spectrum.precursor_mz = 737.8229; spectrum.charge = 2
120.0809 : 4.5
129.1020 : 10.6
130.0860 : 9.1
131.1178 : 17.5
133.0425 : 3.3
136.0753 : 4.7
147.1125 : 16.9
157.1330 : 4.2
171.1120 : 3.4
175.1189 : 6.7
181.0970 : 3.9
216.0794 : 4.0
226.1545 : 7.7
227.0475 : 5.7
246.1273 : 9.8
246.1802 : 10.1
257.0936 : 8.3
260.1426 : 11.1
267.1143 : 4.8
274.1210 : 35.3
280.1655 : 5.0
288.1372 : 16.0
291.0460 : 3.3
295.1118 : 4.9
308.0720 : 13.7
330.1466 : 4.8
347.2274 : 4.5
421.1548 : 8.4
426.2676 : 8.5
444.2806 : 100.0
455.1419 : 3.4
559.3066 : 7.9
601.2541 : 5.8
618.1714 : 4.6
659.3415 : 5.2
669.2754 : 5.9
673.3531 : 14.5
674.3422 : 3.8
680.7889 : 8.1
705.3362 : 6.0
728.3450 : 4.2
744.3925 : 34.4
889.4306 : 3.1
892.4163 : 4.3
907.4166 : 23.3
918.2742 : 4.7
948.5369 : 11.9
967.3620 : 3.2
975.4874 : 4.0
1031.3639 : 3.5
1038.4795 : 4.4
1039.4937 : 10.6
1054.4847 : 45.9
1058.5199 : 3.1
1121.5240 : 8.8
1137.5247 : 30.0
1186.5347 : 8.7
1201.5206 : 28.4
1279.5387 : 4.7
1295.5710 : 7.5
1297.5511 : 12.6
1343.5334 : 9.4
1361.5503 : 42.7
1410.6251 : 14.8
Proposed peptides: {"IC(+57.02)M(+15.99)FM(+31.99)ANDPTVK": 0.90}
Modified residues: carbamidomethylation on C2, oxidation on M3 and dioxidation on M5 | Molecular formula: C61H99N15O21S3 | Theoretical neutral mass: 1473.6302 Da | Precursor error: +0.7 ppm | Cleavages seen: 11 of 11
Fragment assignments:
120.0809 : 4.5 imm(F)
129.1020 : 10.6 y1-H2O
130.0860 : 9.1 y1-NH3
131.1178 : 17.5 ?
133.0425 : 3.3 imm(C(cam))
136.0753 : 4.7 ?
147.1125 : 16.9 y1
157.1330 : 4.2 ?
171.1120 : 3.4 ?
175.1189 : 6.7 ?
181.0970 : 3.9 ?
216.0794 : 4.0 ?
226.1545 : 7.7 ?
227.0475 : 5.7 ?
246.1273 : 9.8 a2
246.1802 : 10.1 y2
257.0936 : 8.3 ?
260.1426 : 11.1 ?
267.1143 : 4.8 int M(+15.99)F-CO
274.1210 : 35.3 b2
280.1655 : 5.0 ?
288.1372 : 16.0 ?
291.0460 : 3.3 ?
295.1118 : 4.9 int M(+15.99)F
308.0720 : 13.7 int C(+57.02)M(+15.99)
330.1466 : 4.8 ?
347.2274 : 4.5 y3
421.1548 : 8.4 b3
426.2676 : 8.5 y4-H2O
444.2806 : 100.0 y4
455.1419 : 3.4 int C(+57.02)M(+15.99)F
559.3066 : 7.9 y5
601.2541 : 5.8 ?
618.1714 : 4.6 int C(+57.02)M(+15.99)FM(+31.99)
659.3415 : 5.2 ?
669.2754 : 5.9 ?
673.3531 : 14.5 y6
674.3422 : 3.8 ?
680.7889 : 8.1 ?
705.3362 : 6.0 ?
728.3450 : 4.2 ?
744.3925 : 34.4 y7
889.4306 : 3.1 ?
892.4163 : 4.3 ?
907.4166 : 23.3 y8
918.2742 : 4.7 ?
948.5369 : 11.9 ?
967.3620 : 3.2 b8-CH4SO
975.4874 : 4.0 ?
1031.3639 : 3.5 b8
1038.4795 : 4.4 ?
1039.4937 : 10.6 ?
1054.4847 : 45.9 y9
1058.5199 : 3.1 ?
1121.5240 : 8.8 ?
1137.5247 : 30.0 y10-CH4SO
1186.5347 : 8.7 ?
1201.5206 : 28.4 y10
1279.5387 : 4.7 ?
1295.5710 : 7.5 ?
1297.5511 : 12.6 y11-CH4SO
1343.5334 : 9.4 y11-H2O
1361.5503 : 42.7 y11
1410.6251 : 14.8 ?

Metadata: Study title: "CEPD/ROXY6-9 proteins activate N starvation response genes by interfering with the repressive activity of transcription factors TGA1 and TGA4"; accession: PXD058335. Species: Arabidopsis thaliana. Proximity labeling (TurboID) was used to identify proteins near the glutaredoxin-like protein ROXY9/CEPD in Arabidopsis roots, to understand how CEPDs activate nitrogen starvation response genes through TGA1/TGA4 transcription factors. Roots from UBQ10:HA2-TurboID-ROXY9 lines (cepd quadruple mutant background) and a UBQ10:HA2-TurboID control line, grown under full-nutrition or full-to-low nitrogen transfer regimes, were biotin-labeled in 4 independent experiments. Recorded for this sample: strain: Col-0; material: root; treatment: biotin 150 µM, 1 h; extract: streptavidin pull-down of biotinylated proteins. The proteins underwent trypsin digestion. The mass spectrometer was Q Exactive HF. Processing: isotope clusters collapsed and converted to charge 1; other peaks left as measured.